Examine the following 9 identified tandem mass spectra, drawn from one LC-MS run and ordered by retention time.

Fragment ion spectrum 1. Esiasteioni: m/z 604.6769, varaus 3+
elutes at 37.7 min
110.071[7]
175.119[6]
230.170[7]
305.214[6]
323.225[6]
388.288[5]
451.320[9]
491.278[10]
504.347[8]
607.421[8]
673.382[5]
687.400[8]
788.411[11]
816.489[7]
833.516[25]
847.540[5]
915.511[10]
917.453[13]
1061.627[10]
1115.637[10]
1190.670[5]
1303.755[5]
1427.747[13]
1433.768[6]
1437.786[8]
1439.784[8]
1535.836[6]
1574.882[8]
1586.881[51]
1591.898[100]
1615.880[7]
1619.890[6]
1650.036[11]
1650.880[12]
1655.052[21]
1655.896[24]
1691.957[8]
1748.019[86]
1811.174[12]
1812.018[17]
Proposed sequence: (tmtpro)-GM(ox)IEVEPEK(tmtpro)R (probable)
Explained peaks: 833.52 y4, 1812.02 precursor, 1061.63 y6, 915.51 b6-CH4SO, 607.42 y2, 687.40 b4-CH4SO, 816.49 y4-NH3, 1433.77 y9-NH3, 305.21 whole tag, 1619.89 b9-H2O, 175.12 y1, 1190.67 y7, 1303.76 y8

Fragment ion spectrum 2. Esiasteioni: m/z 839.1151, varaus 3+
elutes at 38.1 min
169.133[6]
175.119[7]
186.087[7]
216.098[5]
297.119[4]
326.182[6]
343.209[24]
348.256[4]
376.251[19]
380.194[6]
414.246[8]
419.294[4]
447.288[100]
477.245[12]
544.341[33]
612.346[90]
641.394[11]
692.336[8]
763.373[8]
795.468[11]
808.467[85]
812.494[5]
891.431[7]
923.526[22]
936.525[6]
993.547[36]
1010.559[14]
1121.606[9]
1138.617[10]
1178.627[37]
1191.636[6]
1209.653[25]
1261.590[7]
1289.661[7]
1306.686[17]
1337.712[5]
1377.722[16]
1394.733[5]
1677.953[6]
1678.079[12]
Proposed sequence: (tmtpro)-AAPPPGQSQAQGQGQPVPTAPAR (secure)
Explained peaks: 447.29 b2, 612.35 y6, 808.47 y8, 1178.63 y12, 993.55 y10, 544.34 b3, 1209.65 b10, 343.21 y3, 923.53 b7, 376.25 b1, 1306.69 y13, 1377.72 y14, 1010.56 b8, 477.25 int(PPPGQ), 795.47 b6, 641.39 b4, 1138.62 b9, 1121.61 y11, 414.25 y4, 175.12 y1, 1289.66 y13-NH3, 186.09 int(GQ), 326.18 y3-NH3, 936.53 y9, 1191.64 b10-H2O, 380.19 int(PPGQ), 216.10 int(QS), 1394.73 b12, 1337.71 b11, 419.29 a2, 348.26 a1

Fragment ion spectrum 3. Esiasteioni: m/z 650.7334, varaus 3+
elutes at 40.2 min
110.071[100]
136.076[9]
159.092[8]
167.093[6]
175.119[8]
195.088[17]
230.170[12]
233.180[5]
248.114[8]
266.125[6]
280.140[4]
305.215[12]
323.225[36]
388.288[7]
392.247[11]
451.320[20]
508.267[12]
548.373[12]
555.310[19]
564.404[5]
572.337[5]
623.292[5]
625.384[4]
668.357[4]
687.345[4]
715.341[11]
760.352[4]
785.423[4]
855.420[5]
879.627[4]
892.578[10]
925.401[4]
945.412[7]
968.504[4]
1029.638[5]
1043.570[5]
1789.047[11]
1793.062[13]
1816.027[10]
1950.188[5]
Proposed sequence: (tmtpro)-K(tmtpro)GIGPTYSSK(tmtpro) (probable)
Explained peaks: 451.32 y1, 305.22 whole tag, 136.08 immonium Y, 1950.19 precursor, 1043.57 y7, 625.38 y3, 879.63 a3

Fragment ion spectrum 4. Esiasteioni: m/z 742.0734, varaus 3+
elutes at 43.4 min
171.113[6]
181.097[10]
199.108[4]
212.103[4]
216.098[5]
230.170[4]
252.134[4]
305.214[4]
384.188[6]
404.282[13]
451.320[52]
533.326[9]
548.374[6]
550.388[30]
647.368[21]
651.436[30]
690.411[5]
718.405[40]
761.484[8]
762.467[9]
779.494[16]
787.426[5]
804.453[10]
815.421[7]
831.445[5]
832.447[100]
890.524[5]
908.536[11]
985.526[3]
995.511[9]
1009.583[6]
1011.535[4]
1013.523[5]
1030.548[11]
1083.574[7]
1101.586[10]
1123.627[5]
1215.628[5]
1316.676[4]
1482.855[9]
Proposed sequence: (tmtpro)-VENANPTANTEQTVK(tmtpro) (secure)
Explained peaks: 832.45 b5, 451.32 y1, 718.41 b4, 550.39 y2, 651.44 y3, 647.37 b3, 779.49 y4, 404.28 b1, 1030.55 b7, 908.54 y5, 181.10 int(PT-H2O), 804.45 a5, 1101.59 b8, 533.33 b2, 762.47 y4-NH3, 761.48 y4-H2O, 1083.57 b8-H2O, 815.42 b5-NH3, 171.11 int(PT-CO), 384.19 int(ANPT), 1009.58 y6, 1123.63 y7, 890.52 y5-H2O, 690.41 a4, 1215.63 b9, 1013.52 b7-NH3, 216.10 int(NT), 199.11 int(PT), 305.21 whole tag, 1316.68 b10, 212.10 int(NP)

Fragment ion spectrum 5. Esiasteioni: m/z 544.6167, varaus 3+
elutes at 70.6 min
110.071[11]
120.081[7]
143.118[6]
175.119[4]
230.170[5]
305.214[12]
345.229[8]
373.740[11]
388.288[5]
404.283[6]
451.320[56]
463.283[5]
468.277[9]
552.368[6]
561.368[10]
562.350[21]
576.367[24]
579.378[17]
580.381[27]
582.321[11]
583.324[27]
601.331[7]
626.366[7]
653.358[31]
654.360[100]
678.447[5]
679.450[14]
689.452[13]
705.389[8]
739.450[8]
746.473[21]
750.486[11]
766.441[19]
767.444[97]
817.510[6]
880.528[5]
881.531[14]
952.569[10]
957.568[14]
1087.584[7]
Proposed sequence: (tmtpro)-VWDPDNPLTDR (probable)
Explained peaks: 583.32 y5-H2O, 305.21 whole tag, 705.39 b3, 601.33 y5, 404.28 b1, 175.12 y1

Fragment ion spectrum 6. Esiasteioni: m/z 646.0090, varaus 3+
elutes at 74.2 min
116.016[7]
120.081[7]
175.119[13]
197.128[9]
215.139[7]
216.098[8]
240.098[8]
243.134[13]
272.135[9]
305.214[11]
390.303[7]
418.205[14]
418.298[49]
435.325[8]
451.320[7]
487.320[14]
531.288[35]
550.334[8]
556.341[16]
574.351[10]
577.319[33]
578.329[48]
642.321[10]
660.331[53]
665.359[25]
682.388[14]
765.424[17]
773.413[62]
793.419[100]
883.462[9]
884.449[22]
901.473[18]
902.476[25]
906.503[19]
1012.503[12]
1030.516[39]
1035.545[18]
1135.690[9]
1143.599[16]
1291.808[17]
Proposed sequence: (tmtpro)-LC(cam)SQLEQLELENR (secure)
Explained peaks: 793.42 b4, 773.41 y6, 660.33 y5, 418.30 b1, 578.33 b2, 1030.52 y8, 531.29 y4, 665.36 b3, 884.45 y7-NH3, 906.50 b5, 901.47 y7, 1035.55 b6, 765.42 a4, 1143.60 y9, 418.21 y3, 175.12 y1, 243.13 int(LE), 1012.50 y8-H2O, 305.21 whole tag, 642.32 y5-H2O, 883.46 y7-H2O, 272.14 y2-NH3, 216.10 int(SQ), 550.33 a2, 215.14 int(LE-CO), 390.30 a1

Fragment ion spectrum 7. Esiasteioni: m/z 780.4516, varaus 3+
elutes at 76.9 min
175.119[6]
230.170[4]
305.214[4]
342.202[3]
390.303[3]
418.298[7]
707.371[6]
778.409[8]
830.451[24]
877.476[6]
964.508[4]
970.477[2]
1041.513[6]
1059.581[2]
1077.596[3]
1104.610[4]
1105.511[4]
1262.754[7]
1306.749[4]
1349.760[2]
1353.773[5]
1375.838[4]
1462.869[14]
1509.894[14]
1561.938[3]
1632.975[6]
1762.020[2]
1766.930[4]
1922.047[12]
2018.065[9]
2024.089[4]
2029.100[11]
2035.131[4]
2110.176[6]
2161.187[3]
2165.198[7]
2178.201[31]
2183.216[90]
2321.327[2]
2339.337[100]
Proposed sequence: (tmtpro)-IC(cam)EAVSLK(tmtpro)PTAWSLR (secure)
Explained peaks: 2339.34 precursor, 830.45 y7, 1462.87 y10, 1509.89 b8, 1922.05 y14, 778.41 b4, 418.30 b1, 1262.75 y8, 175.12 y1, 877.48 b5, 707.37 b3, 1632.98 y12, 2035.13 b13-NH3, 305.21 whole tag, 964.51 b6, 1375.84 y9, 1561.94 y11, 1077.60 b7, 390.30 a1, 1762.02 y13, 1059.58 b7-H2O

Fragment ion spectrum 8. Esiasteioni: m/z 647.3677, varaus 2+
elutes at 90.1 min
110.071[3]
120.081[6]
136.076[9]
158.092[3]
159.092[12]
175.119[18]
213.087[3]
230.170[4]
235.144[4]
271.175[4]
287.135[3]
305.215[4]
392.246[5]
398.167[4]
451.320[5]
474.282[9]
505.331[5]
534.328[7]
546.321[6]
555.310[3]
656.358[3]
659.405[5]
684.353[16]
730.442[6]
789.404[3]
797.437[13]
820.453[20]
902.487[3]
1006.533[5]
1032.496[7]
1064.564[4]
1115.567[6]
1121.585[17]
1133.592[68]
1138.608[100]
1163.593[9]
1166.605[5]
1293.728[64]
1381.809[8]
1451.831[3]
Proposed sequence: (tmtpro)-SLWEWLR (secure)
Explained peaks: 1293.73 precursor, 820.45 b4, 175.12 y1, 159.09 immonium W, 474.28 y3, 505.33 b2, 392.25 b1, 1006.53 b5, 271.18 y2-NH3, 305.22 whole tag, 158.09 y1-NH3, 902.49 y6, 789.40 y5

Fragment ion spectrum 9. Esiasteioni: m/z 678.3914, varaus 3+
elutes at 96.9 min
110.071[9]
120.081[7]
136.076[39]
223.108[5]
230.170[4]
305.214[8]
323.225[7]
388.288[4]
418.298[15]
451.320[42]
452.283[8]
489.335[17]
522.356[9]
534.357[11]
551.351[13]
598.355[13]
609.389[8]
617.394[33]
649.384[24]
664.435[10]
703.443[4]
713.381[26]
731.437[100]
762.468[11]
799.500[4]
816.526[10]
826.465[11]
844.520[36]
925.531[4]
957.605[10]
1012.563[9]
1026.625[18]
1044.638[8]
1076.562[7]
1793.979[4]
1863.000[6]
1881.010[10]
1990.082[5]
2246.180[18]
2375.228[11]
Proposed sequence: (tmtpro)-LAQNILSYLDM(ox)K(tmtpro) (secure)
Explained peaks: 731.44 b4, 451.32 y1, 136.08 immonium Y, 844.52 b5, 617.39 b3, 713.38 y3, 649.38 y3-CH4SO, 1026.63 b7-H2O, 489.34 b2, 418.30 b1, 598.36 y2, 534.36 y2-CH4SO, 762.47 y4-CH4SO, 826.47 y4, 816.53 a5, 957.61 b6, 1012.56 y6-CH4SO, 305.21 whole tag, 1044.64 b7, 1076.56 y6, 925.53 y5-CH4SO, 703.44 a4

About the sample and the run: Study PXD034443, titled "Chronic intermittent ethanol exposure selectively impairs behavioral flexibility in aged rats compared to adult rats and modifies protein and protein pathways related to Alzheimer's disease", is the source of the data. Sample origin: Rattus norvegicus. Sample conditions: material: hippocampus; time: young adult (8 weeks old at start); tmt mix: ethanol gavage and water gavage rats; fraction: 19. Proteolytic enzyme: trypsin. The peptides were measured on Q Exactive HF.